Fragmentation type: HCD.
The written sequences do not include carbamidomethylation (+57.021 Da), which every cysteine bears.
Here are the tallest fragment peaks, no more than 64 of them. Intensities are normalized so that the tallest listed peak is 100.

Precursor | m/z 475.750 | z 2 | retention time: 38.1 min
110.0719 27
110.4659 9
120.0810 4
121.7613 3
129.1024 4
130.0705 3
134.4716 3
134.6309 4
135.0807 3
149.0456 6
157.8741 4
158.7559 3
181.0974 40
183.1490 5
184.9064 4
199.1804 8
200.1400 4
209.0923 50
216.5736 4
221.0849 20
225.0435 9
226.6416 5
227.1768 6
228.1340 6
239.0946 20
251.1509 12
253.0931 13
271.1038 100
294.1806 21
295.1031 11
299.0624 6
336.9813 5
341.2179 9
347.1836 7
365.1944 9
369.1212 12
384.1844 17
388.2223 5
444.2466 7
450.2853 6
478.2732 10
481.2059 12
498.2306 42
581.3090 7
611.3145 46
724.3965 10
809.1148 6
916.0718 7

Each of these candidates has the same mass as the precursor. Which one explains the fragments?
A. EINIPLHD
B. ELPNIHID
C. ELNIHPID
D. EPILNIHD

EPILNIHD, option D. Match counts for b and y ions: 2 for A, 2 for B, 0 for C and 5 for D.

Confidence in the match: 0.99
Annotated peaks: 271.1038 y2, 209.0923 b2-H2O, 611.3145 y5, 498.2306 y4, 110.0719 imm. H, 384.1844 y3, 253.0931 y2-H2O, 251.1509 internal-IH, 481.2059 y4-NH3, 478.2732 internal-LNIH, 724.3965 y6, 365.1944 internal-NIH, 341.2179 internal-ILN, 199.1804 internal-IL-CO, 228.1340 internal-LN, 227.1768 internal-IL, 200.1400 internal-LN-CO